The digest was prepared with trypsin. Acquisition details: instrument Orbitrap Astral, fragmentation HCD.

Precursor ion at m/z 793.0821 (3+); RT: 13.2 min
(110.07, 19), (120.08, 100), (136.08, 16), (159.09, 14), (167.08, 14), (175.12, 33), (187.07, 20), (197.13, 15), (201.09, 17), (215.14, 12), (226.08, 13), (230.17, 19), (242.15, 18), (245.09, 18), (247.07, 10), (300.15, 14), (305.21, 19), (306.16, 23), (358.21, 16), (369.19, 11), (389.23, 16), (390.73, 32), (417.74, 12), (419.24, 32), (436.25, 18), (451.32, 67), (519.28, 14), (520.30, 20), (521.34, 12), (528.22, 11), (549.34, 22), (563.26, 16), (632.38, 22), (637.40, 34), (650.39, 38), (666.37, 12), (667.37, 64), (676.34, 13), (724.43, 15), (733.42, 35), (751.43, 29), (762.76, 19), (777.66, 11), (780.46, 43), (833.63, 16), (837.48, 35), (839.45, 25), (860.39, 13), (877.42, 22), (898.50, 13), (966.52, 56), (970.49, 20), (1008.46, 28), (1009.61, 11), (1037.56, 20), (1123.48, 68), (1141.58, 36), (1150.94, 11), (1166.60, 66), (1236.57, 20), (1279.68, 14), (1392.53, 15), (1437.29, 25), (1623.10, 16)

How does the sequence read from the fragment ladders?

For the precursor at m/z 793.0821 in charge state 3+, the neutral mass is 2376.224 Da.

y ladder (C-terminus first), start = water + proton (19.018):
y1 451.32: +432.30 = K(+304.21)
y2 637.40: +186.08 = W
y3 724.43: +87.03 = S
y4 839.45: +115.02 = D
y5 970.49: +131.04 = M
Intact peptide (MH+) less the final y ion: 1406.74 = a stretch of undetermined residues

The b series goes from the N-terminus, and its starting value is a proton (1.007):
b2 520.30: +519.29 = a gap (could be N + T, or Q + S, after taking off the terminal +304.21, in either order)
b3 667.37: +147.07 = F
b4 780.46: +113.09 = L/I
b5 837.48: +57.02 = G
b6 966.52: +129.04 = E
b7 1037.56: +71.04 = A
b8 1166.60: +129.04 = E
b9 1279.68: +113.08 = L/I

Given the precursor mass, the b ion at 1279.68 and the y ion at 970.49 break bonds that are 128.07 apart: Q

From these steps alone: [519.29 Da]FLGEAELQMDSWK(tmtpro). Each L may be isoleucine.

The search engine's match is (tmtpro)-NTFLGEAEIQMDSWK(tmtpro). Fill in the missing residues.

Gap 519.29 -> (tmtpro)-NT (519.298)
Its calculated mass is 2376.228 Da, and the precursor gives 2376.224.

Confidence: firm, 99%
Fragment ions:
451.32 → y1
637.40 → y2
724.43 → y3
839.45 → y4
970.49 → y5
520.30 → b2
667.37 → b3
780.46 → b4
837.48 → b5
966.52 → b6
1037.56 → b7
1166.60 → b8
1279.68 → b9
300.15 → int(LGE)
120.08 → immonium F
159.09 → immonium W
305.21 → tag ion